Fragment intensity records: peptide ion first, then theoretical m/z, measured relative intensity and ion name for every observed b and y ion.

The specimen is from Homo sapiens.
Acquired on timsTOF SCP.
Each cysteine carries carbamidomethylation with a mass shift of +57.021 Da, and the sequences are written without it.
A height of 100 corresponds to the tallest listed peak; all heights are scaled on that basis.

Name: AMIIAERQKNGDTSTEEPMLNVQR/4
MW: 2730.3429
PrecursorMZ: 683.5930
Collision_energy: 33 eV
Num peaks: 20
303.18 33 y2
315.19 20 y5(2+)
316.17 100 b3
402.25 10 y3
429.24 50 y7(2+)
429.25 21 b4
457.25 25 b8(2+)
500.29 8 b5
516.29 46 y4
629.37 63 y5
664.34 20 b12(2+)
760.41 22 y6
808.91 8 b15(2+)
857.47 48 y7
873.43 21 b16(2+)
913.49 15 b8
937.95 37 b17(2+)
986.48 7 b18(2+)
986.51 20 y8
1115.55 9 y9

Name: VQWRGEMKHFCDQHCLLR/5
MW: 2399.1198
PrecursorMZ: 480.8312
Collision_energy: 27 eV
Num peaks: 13
281.16 90 y4(2+)
288.20 15 y2
349.69 49 y5(2+)
414.21 100 b3
471.23 46 y7(2+)
551.25 63 y8(2+)
561.32 76 y4
624.78 49 y9(2+)
693.31 57 y10(2+)
698.38 70 y5
826.44 79 y6
941.46 13 y7
1101.49 68 y8

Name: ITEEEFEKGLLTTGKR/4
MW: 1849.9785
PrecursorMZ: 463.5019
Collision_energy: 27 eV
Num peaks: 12
303.21 82 y2
394.75 68 y7(2+)
461.28 67 y4
487.31 54 y9(2+)
562.33 100 y5
625.37 46 y11(2+)
675.41 48 y6
689.89 84 y12(2+)
754.41 46 y13(2+)
788.50 33 y7
845.52 20 y8
973.62 26 y9

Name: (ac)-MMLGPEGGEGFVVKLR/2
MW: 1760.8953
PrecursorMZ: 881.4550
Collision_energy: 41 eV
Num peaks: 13
288.20 80 y2
305.10 63 b2
416.30 40 y3
418.18 100 b3
475.20 63 b4
515.37 40 y4
572.26 75 b5
614.43 53 y5
815.34 72 b8
818.52 67 y7
947.57 15 y8
1004.59 21 y9
1061.61 13 y10

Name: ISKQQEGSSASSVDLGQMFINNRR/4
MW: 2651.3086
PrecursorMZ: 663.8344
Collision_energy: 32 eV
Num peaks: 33
336.70 32 y5(2+)
410.23 71 y6(2+)
429.72 42 b8(2+)
445.26 36 y3
457.28 36 b4
473.24 38 b9(2+)
475.75 46 y7(2+)
539.78 55 y8(2+)
552.27 31 b11(2+)
559.31 61 y4
568.29 60 y9(2+)
585.34 31 b5
595.79 6 b12(2+)
624.84 66 y10(2+)
645.32 21 b13(2+)
682.35 100 y11(2+)
702.83 71 b14(2+)
714.38 33 b6
731.88 34 y12(2+)
771.40 49 b7
775.40 49 y13(2+)
818.91 37 y14(2+)
819.46 29 y6
854.43 49 y15(2+)
858.43 35 b8
897.95 35 y16(2+)
917.44 23 b18(2+)
945.46 14 b9
950.50 34 y7
969.98 36 y18(2+)
1034.50 49 y19(2+)
1103.53 15 b11
1135.58 26 y9

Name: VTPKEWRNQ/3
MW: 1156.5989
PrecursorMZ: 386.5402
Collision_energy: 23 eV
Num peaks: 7
417.22 53 y3
430.72 89 y6(2+)
479.25 71 y7(2+)
529.77 92 y8(2+)
603.30 60 y4
732.34 100 y5
860.44 53 y6

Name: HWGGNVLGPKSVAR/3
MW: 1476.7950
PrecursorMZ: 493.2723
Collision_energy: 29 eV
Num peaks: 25
280.68 27 y5(2+)
324.15 100 b2
329.21 31 y6(2+)
345.22 19 y3
357.72 51 y7(2+)
381.17 13 b3
382.70 40 b7(2+)
432.26 100 y4
438.19 21 b4
459.73 29 b9(2+)
520.81 25 y10(2+)
523.78 39 b10(2+)
549.32 27 y11(2+)
552.23 26 b5
560.35 34 y5
577.84 23 y12(2+)
651.30 71 b6
657.40 50 y6
670.88 38 y13(2+)
714.43 65 y7
764.38 23 b7
821.41 11 b8
827.51 20 y8
926.58 13 y9
1040.62 31 y10

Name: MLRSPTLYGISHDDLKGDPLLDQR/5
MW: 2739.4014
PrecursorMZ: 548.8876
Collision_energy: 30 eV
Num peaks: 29
201.12 32 b3(2+)
303.18 100 y2
343.69 33 b6(2+)
371.22 65 y6(2+)
401.23 30 b3
418.20 43 y3
488.26 29 b4
510.27 7 b9(2+)
521.29 49 y9(2+)
531.29 91 y4
577.83 50 y10(2+)
610.33 21 b11(2+)
635.34 29 y11(2+)
644.37 28 y5
686.37 45 b6
692.86 42 y12(2+)
741.43 59 y6
761.39 29 y13(2+)
793.89 35 b14(2+)
799.45 23 b7
804.90 22 y14(2+)
850.43 33 b15(2+)
856.45 24 y7
913.47 34 y8
914.47 5 b16(2+)
962.51 12 b8
1000.50 15 b18(2+)
1041.57 5 y9
1154.65 13 y10

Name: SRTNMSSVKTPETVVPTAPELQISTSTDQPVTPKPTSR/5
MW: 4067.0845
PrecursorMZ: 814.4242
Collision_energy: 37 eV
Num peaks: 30
262.15 44 y2
345.19 38 b3
460.25 39 y4
491.79 51 y9(2+)
496.25 24 b9(2+)
546.78 53 b10(2+)
555.82 38 y10(2+)
613.33 15 y11(2+)
663.85 71 y12(2+)
685.40 42 y6
707.37 31 y13(2+)
757.89 33 y14(2+)
759.88 56 b14(2+)
764.34 28 b7
786.45 100 y7
801.41 56 y15(2+)
809.42 44 b15(2+)
857.94 22 b16(2+)
857.95 38 y16(2+)
863.40 34 b8
885.52 40 y8
943.99 35 b18(2+)
978.52 46 y18(2+)
982.57 40 y9
991.50 13 b9
1043.04 58 y19(2+)
1110.63 24 y10
1177.60 60 b22(2+)
1177.61 28 y22(2+)
1225.65 17 y11

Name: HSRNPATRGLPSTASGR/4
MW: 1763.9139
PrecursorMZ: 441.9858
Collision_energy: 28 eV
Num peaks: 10
232.14 38 y2
319.17 100 y3
381.20 50 b3
390.21 64 y4
491.26 18 y5
545.80 61 b10(2+)
551.80 21 y11(2+)
578.29 26 y6
637.84 42 b12(2+)
675.34 37 y7

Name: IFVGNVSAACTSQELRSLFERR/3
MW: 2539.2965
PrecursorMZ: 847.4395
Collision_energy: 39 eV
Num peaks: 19
261.16 91 b2
304.17 47 y4(2+)
331.22 49 y2
360.23 100 b3
404.23 17 y6(2+)
417.25 43 b4
531.29 8 b5
538.82 58 y8(2+)
603.34 63 y9(2+)
630.36 42 b6
761.41 56 y12(2+)
788.43 62 b8
841.43 40 y13(2+)
859.47 56 b9
876.94 42 y14(2+)
912.46 40 y15(2+)
955.98 53 y16(2+)
1005.51 24 y17(2+)
1091.05 68 y19(2+)

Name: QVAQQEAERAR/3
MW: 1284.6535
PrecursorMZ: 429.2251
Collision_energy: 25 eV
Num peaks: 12
228.13 42 b2
246.16 46 y2
301.67 44 y5(2+)
366.19 84 y6(2+)
402.26 40 y3
430.22 59 y7(2+)
494.25 61 y8(2+)
529.77 100 y9(2+)
556.28 27 b10(2+)
579.30 73 y10(2+)
602.34 15 y5
884.41 14 b8